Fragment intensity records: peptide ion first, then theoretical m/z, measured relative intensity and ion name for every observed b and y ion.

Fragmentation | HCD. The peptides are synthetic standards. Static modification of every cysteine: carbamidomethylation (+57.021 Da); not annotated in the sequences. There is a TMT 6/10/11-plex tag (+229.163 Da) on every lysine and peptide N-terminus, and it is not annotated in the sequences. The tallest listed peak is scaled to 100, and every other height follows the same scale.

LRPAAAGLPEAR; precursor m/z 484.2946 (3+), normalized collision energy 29
(603.364 : 100.0) <b(10)(2+)>
(246.156 : 51.0) <y(2)>
(490.316 : 27.0) <b(8)(2+)>
(472.251 : 14.0) <y(4)>
(638.882 : 9.0) <b(11)(2+)>
(175.119 : 7.0) <y(1)>
(642.357 : 6.0) <y(6)>
(979.625 : 6.0) <b(8)>
(250.181 : 5.0) <b(2)(2+)>
(433.774 : 5.0) <b(7)(2+)>
(538.843 : 5.0) <b(9)(2+)>
(713.394 : 5.0) <y(7)>
(236.629 : 4.0) <y(4)(2+)>
(784.431 : 3.0) <y(8)>
(952.521 : 3.0) <y(10)>
(405.263 : 2.0) <b(6)(2+)>
(866.541 : 2.0) <b(7)>

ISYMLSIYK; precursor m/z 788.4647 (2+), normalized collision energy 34
(343.254 : 100.0) <b(1)>
(539.339 : 93.0) <y(2)>
(724.390 : 88.0) <b(4)>
(376.276 : 82.0) <y(1)>
(739.455 : 81.0) <y(4)>
(837.474 : 61.0) <b(5)>
(1233.675 : 59.0) <y(8)>
(852.539 : 52.0) <y(5)>
(593.350 : 50.0) <b(3)>
(430.286 : 47.0) <b(2)>
(924.506 : 45.0) <b(6)>
(652.423 : 36.0) <y(3)>
(983.580 : 32.0) <y(6)>
(1037.590 : 22.0) <b(7)>
(1146.643 : 17.0) <y(7)>
(1200.654 : 14.0) <b(8)>

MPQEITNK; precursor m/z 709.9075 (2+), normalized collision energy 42
(361.211 : 100.0) <b(1)>
(376.276 : 72.0) <y(1)>
(591.366 : 65.0) <y(3)>
(490.319 : 38.0) <y(2)>
(715.365 : 34.0) <b(4)>
(1058.604 : 29.0) <y(7)>
(704.450 : 25.0) <y(4)>
(833.493 : 16.0) <y(5)>
(586.322 : 13.0) <b(3)>
(458.263 : 10.0) <b(2)>
(828.449 : 8.0) <b(5)>
(961.552 : 5.0) <y(6)>
(929.496 : 4.0) <b(6)>

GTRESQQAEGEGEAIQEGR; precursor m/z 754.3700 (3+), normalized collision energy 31
(232.140 : 100.0) <y(2)>
(1045.491 : 84.4) <y(10)>
(608.810 : 72.7) <b(9)(2+)>
(859.427 : 64.9) <y(8)>
(701.842 : 53.2) <b(11)(2+)>
(673.363 : 49.3) <y(6)>
(794.864 : 45.5) <y(15)(2+)>
(830.392 : 42.8) <b(14)(2+)>
(508.770 : 32.5) <b(7)(2+)>
(544.288 : 32.5) <b(8)(2+)>
(175.119 : 27.3) <y(1)>
(489.242 : 27.3) <y(4)>
(1174.533 : 24.7) <y(11)>
(602.326 : 20.8) <y(5)>
(730.352 : 20.8) <b(12)(2+)>
(444.740 : 19.5) <b(6)(2+)>
(1245.571 : 19.5) <y(12)>
(637.320 : 18.2) <b(10)(2+)>
(886.934 : 18.2) <b(15)(2+)>
(337.195 : 16.9) <b(4)(2+)>
(988.469 : 15.6) <y(9)>
(361.183 : 13.0) <y(3)>
(1015.485 : 13.0) <b(17)(2+)>
(380.711 : 10.4) <b(5)(2+)>
(802.405 : 10.4) <y(7)>
(950.964 : 10.4) <b(16)(2+)>
(1043.996 : 10.4) <b(18)(2+)>
(272.674 : 9.1) <b(3)(2+)>
(1216.612 : 5.2) <b(9)>
(287.192 : 3.9) <b(1)>
(1373.629 : 3.9) <y(13)>
(1588.740 : 3.9) <b(13)>
(388.239 : 2.6) <b(2)>
(1087.569 : 2.6) <b(8)>

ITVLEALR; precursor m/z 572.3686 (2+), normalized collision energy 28
(785.497 : 100.0) <b(5)>
(359.240 : 84.0) <y(3)>
(801.483 : 78.0) <y(7)>
(175.119 : 67.0) <y(1)>
(856.534 : 67.0) <b(6)>
(343.254 : 53.0) <b(1)>
(969.618 : 46.0) <b(7)>
(656.454 : 22.0) <b(4)>
(543.370 : 15.0) <b(3)>
(444.302 : 14.0) <b(2)>
(700.435 : 11.0) <y(6)>
(601.367 : 10.0) <y(5)>

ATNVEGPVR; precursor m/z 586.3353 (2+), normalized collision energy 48
(516.298 : 100.0) <b(3)>
(428.262 : 93.0) <y(4)>
(175.119 : 77.0) <y(1)>
(615.366 : 48.0) <b(4)>
(801.430 : 42.0) <b(6)>
(301.207 : 34.0) <b(1)>
(744.409 : 31.0) <b(5)>
(402.255 : 23.0) <b(2)>
(871.463 : 11.0) <y(8)>
(371.240 : 9.0) <y(3)>
(557.304 : 8.0) <y(5)>
(656.373 : 7.0) <y(6)>
(770.416 : 5.0) <y(7)>
(898.483 : 3.0) <b(7)>

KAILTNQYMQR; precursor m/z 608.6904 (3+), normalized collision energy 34
(386.278 : 100.0) <b(3)(2+)>
(614.395 : 91.0) <b(7)(2+)>
(175.119 : 70.0) <y(1)>
(329.736 : 55.0) <b(2)(2+)>
(442.820 : 50.0) <b(4)(2+)>
(695.927 : 35.0) <b(8)(2+)>
(550.366 : 34.0) <b(6)(2+)>
(493.344 : 30.0) <b(5)(2+)>
(294.218 : 27.0) <b(1)(2+)>
(825.476 : 27.0) <b(10)(2+)>
(940.431 : 25.0) <y(7)>
(1053.515 : 21.0) <y(8)>
(839.383 : 18.0) <y(6)>
(597.281 : 16.0) <y(4)>
(434.218 : 11.0) <y(3)>
(761.447 : 10.0) <b(9)(2+)>
(1237.636 : 10.0) <y(10)>
(587.428 : 7.0) <b(1)>
(303.178 : 6.0) <y(2)>
(1166.599 : 5.0) <y(9)>

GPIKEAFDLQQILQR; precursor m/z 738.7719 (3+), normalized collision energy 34
(658.884 : 100.0) <b(8)(2+)>
(492.318 : 33.0) <b(5)(2+)>
(898.547 : 31.0) <y(7)>
(843.485 : 29.0) <b(11)(2+)>
(175.119 : 25.0) <y(1)>
(527.837 : 25.0) <b(6)(2+)>
(715.426 : 20.0) <b(9)(2+)>
(779.456 : 19.0) <b(10)(2+)>
(601.371 : 18.0) <b(7)(2+)>
(900.027 : 13.0) <b(12)(2+)>
(287.192 : 10.0) <b(1)>
(427.797 : 10.0) <b(4)(2+)>
(657.404 : 9.0) <y(5)>
(964.562 : 8.0) <y(14)(2+)>
(1020.598 : 8.0) <b(14)(2+)>
(785.463 : 7.0) <y(6)>
(416.262 : 6.0) <y(3)>
(1160.642 : 6.0) <y(9)>
(529.346 : 5.0) <y(4)>
(956.569 : 5.0) <b(13)(2+)>
(303.178 : 4.0) <y(2)>
(497.328 : 4.0) <b(3)>
(1013.574 : 4.0) <y(8)>
(1231.679 : 4.0) <y(10)>
(859.494 : 3.0) <y(12)(2+)>
(1360.722 : 2.0) <y(11)>

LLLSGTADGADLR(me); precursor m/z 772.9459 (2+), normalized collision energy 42
(302.219 : 100.0) <y(2)>
(343.254 : 46.0) <b(1)>
(189.135 : 41.0) <y(1)>
(456.338 : 25.0) <b(2)>
(545.304 : 16.0) <y(5)>
(569.422 : 10.0) <b(3)>
(656.454 : 3.0) <b(4)>
(713.476 : 2.0) <b(5)>
(417.246 : 1.0) <y(3)>
(814.524 : 1.0) <b(6)>

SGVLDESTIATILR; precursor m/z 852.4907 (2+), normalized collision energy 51
(175.119 : 100.0) <y(1)>
(473.292 : 92.0) <b(3)>
(701.403 : 91.0) <b(5)>
(374.224 : 85.0) <b(2)>
(317.202 : 52.0) <b(1)>
(586.376 : 42.0) <b(4)>
(830.446 : 27.0) <b(6)>
(288.203 : 17.0) <y(2)>
(917.478 : 15.0) <b(7)>
(401.287 : 7.0) <y(3)>
(1018.525 : 7.0) <b(8)>
(502.335 : 5.0) <y(4)>
(573.372 : 5.0) <y(5)>
(1003.578 : 4.0) <y(9)>
(686.456 : 3.0) <y(6)>
(874.536 : 3.0) <y(8)>
(787.504 : 1.0) <y(7)>
(1118.605 : 1.0) <y(10)>

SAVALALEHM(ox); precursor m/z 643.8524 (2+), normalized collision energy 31
(984.593 : 100.0) <b(8)>
(303.112 : 87.5) <y(2)>
(742.466 : 79.2) <b(6)>
(561.329 : 66.7) <b(9)(2+)>
(855.550 : 54.2) <b(7)>
(671.429 : 45.8) <b(5)>
(558.345 : 33.3) <b(4)>
(487.308 : 16.7) <b(3)>
(432.155 : 12.5) <y(3)>
(166.053 : 8.3) <y(1)>
(388.239 : 8.3) <b(2)>
(545.239 : 8.3) <y(4)>
(317.202 : 4.2) <b(1)>

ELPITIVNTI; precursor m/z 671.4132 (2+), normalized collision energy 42
(472.297 : 100.0) <b(2)>
(783.481 : 79.0) <b(5)>
(682.434 : 43.0) <b(4)>
(359.213 : 40.0) <b(1)>
(896.565 : 17.0) <b(6)>
(569.350 : 15.0) <b(3)>
(233.150 : 11.0) <y(2)>
(132.102 : 5.0) <y(1)>
(995.634 : 4.0) <b(7)>
(1109.677 : 1.0) <b(8)>

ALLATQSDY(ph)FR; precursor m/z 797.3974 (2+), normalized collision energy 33
(301.207 : 100.0) <b(1)>
(414.291 : 98.0) <b(2)>
(527.375 : 79.0) <b(3)>
(565.217 : 71.0) <y(3)>
(175.119 : 54.0) <y(1)>
(598.413 : 51.0) <b(4)>
(1029.578 : 24.0) <b(8)>
(1067.419 : 24.0) <y(8)>
(699.460 : 20.0) <b(5)>
(996.382 : 18.0) <y(7)>
(767.276 : 16.0) <y(5)>
(827.519 : 16.0) <b(6)>
(1180.503 : 15.0) <y(9)>
(1293.588 : 12.0) <y(10)>
(322.187 : 8.0) <y(2)>
(1419.676 : 7.0) <b(10)>
(680.244 : 6.0) <y(4)>
(914.551 : 5.0) <b(7)>
(1272.607 : 4.0) <b(9)>
(895.335 : 1.0) <y(6)>